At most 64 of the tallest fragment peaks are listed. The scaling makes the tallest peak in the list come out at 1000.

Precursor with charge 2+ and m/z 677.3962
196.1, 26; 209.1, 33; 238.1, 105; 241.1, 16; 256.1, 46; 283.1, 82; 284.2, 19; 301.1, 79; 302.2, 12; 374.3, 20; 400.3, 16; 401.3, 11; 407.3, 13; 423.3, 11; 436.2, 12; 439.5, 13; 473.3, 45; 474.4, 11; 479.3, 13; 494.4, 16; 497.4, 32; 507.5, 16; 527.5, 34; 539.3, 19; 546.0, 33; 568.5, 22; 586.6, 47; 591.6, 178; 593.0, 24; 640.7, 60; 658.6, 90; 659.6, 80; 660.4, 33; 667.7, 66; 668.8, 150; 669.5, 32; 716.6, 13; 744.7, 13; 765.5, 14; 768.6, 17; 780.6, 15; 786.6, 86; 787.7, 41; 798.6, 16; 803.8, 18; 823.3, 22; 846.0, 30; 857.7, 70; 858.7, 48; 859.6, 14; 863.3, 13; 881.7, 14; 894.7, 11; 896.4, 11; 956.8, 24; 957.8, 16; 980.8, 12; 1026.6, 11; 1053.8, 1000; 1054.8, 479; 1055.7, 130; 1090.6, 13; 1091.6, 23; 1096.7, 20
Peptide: (cam)-DKPVALSIVQAR [fair, 65%]; or D(cam)KPVALSIVQAR [speculative, 20%]
Annotation for the first candidate: y4 (473.3) | y5 (586.6) | y7 (786.6) | y8 (857.7) | y9 (956.8) | y10 (1053.8) | y10 2+ (527.5) | y11 2+ (591.6) | b2 (301.1) | b4 (497.4) | b2-H2O (283.1) | b10-NH3 (1091.6) | parent-H2O 2+ (668.8) | y4 isotope (474.4) | y7 isotope (787.7) | y8 isotope (858.7) | y9 isotope (957.8) | y10 isotope (1054.8)

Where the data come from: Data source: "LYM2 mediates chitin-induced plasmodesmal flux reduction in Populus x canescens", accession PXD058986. Sample from Populus tremula x Populus alba. Cleavage enzyme: trypsin. Acquisition instrument: LTQ Orbitrap Velos. Fragment masses are of low resolution, good to about 0.5 m/z.